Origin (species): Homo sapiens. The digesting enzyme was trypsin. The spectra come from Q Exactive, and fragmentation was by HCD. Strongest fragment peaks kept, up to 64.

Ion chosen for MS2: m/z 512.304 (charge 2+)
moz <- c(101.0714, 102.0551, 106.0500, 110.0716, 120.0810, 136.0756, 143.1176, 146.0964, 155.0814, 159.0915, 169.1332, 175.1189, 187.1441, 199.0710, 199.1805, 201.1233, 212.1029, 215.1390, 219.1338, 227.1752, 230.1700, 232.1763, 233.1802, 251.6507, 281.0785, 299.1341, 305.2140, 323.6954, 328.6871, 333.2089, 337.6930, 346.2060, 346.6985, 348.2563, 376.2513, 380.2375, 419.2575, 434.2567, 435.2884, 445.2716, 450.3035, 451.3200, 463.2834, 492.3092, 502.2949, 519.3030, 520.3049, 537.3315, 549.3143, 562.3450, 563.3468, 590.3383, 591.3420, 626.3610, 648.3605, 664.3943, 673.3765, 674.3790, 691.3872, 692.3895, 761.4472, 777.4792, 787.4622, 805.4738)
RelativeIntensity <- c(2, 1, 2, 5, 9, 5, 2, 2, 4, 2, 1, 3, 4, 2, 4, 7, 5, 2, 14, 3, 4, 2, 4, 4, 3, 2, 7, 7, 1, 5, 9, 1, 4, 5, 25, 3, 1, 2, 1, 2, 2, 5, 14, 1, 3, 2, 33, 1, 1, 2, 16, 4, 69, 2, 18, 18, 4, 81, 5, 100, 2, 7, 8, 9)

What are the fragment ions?
106.0500  y1
219.1338  y2
648.3605  y7
376.2513  b1
463.2834  b2
520.3049  b3
591.3420  b4
692.3895  b5
805.4738  b6
201.1233  y2-H2O
445.2716  b2-H2O
502.2949  b3-H2O
674.3790  b5-H2O
787.4622  b6-H2O
348.2563  a1
435.2884  a2
492.3092  a3
563.3468  a4
664.3943  a5
777.4792  a6
187.1441  internal TI-CO
199.1805  internal IL-CO
215.1390  internal TI
227.1752  internal IL
305.2140  tag ion

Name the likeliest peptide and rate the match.
[+304.2071]-ASGATILS, very strong

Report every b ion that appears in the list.
b1, b2, b3, b4, b5 and b6.

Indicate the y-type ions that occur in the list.
y1, y2 and y7.